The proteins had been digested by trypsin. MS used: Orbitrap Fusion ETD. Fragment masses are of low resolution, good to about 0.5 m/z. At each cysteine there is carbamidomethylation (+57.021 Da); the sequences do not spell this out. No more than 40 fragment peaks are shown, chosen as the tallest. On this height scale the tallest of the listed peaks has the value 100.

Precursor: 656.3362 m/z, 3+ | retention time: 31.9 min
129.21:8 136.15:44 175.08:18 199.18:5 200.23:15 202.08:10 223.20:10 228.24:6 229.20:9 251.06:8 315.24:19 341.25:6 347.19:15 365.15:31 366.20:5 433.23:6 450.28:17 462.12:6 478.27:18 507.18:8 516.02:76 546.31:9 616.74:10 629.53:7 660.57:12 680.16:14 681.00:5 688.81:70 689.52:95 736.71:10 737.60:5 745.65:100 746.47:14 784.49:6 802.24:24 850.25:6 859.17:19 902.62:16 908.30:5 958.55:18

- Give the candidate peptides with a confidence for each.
  * YSNLIGSSDGATGDRGKLR	almost certain

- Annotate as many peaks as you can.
  136.15 (immonium Y), 175.08 (y1), 223.20 (a2), 251.06 (b2), 315.24 (y5++), 347.19 (b3-H2O), 365.15 (b3), 366.20 (b3 M+1), 450.28 (a4), 478.27 (b4), 516.02 (y10++), 616.74 (y12++), 629.53 (y5), 660.57 (y13++), 688.81 (y14++), 745.65 (y15++), 784.49 (y7-NH3), 802.24 (y16++), 859.17 (y17++), 902.62 (y8 or y18++)

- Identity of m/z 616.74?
  The ion at m/z 616.74 is y12++, corresponding to the last 12 residues (SDGATGDRGKLR), charge 2+.

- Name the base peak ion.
  Peak m/z 745.65 -> y15++: the last 15 residues (IGSSDGATGDRGKLR), charge 2+.

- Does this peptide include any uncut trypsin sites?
  2, after R15 and K17.

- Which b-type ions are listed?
  b2, b3 and b4.